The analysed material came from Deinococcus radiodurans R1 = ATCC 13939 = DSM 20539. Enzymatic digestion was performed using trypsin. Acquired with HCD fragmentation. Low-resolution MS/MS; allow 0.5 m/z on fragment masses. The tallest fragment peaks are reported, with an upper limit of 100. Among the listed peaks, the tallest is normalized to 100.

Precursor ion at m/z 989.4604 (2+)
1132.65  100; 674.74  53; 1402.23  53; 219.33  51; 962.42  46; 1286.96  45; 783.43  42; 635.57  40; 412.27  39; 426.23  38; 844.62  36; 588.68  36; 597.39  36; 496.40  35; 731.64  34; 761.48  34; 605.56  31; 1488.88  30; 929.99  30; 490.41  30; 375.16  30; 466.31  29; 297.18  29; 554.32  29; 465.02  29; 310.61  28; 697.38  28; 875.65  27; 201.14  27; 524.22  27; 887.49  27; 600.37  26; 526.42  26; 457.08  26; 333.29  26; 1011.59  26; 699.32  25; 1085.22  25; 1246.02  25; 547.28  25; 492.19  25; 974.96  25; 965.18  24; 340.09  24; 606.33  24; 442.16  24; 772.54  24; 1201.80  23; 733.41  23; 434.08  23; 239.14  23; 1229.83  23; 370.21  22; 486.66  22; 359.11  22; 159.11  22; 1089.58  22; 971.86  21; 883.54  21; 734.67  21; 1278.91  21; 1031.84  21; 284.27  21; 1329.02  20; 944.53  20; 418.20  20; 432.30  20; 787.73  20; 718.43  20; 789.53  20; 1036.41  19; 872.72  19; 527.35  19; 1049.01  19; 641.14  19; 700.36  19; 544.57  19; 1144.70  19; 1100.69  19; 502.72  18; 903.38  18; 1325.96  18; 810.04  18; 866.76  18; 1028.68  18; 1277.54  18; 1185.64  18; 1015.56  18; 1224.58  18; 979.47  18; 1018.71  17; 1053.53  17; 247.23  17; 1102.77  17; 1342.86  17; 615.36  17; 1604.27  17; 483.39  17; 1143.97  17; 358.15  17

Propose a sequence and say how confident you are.
M(ox)VQDGWITQNQADAAWK
Confidence in the match: secure

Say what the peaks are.
ion	m/z
y(2)	333.29
y(7)	789.53
y(8)	903.38
y(10)	1132.65
y(13)	1488.88
y(15)++	866.76
b(2)	247.23
b(3)	375.16
b(4)	490.41
b(5)	547.28
b(6)	733.41
y(7)-NH3	772.54
b(3)-NH3	358.15
a(2)	219.33
imm. W	159.11

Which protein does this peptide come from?
peptidoglycan glycosyltransferase (DR_1417, Q9RUG9), residues 258 to 274.

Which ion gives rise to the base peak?
m/z 1132.65 is labelled y(10), which refers to the last 10 residues (TQNQADAAWK), charge 1+.

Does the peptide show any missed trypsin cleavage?
The peptide contains none.